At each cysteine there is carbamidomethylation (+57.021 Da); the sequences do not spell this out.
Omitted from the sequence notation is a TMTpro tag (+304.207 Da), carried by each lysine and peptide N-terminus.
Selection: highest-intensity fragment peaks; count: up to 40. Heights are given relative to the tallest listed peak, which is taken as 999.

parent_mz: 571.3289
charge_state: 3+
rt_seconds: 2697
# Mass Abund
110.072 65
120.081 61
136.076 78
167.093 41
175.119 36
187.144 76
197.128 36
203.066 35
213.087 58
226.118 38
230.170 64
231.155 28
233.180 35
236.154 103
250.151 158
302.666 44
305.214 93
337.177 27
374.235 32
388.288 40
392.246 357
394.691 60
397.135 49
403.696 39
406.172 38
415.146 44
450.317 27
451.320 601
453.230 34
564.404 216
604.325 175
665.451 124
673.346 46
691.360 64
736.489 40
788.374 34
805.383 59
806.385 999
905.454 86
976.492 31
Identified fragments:
451.320 y1
564.404 y2
665.451 y3
736.489 y4
392.246 b1
604.325 b3
691.360 b4
806.385 b5
905.454 b6
976.492 b7
673.346 b4-18
788.374 b5-18
203.066 int. DS
213.087 int. PD
415.146 int. PDSD
305.214 intact tag
Top candidate: SPDSDVAATLK (99%)
Mods: only the fixed ones; Elemental formula: C62[13C]14H128N14[15N]4O25; Explained intensity: 70%; Cleavages seen: 9 of 10; Taxon: Homo sapiens; Measured neutral mass: 1710.965 Da; Residues whose order the peaks leave open: P2-D3

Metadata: Sample from Homo sapiens. Recorded for this sample: strain: HEK293; material: cells; fraction: 8. Protein digestion was performed with trypsin. Instrument used: Q Exactive. Fragmentation used: HCD.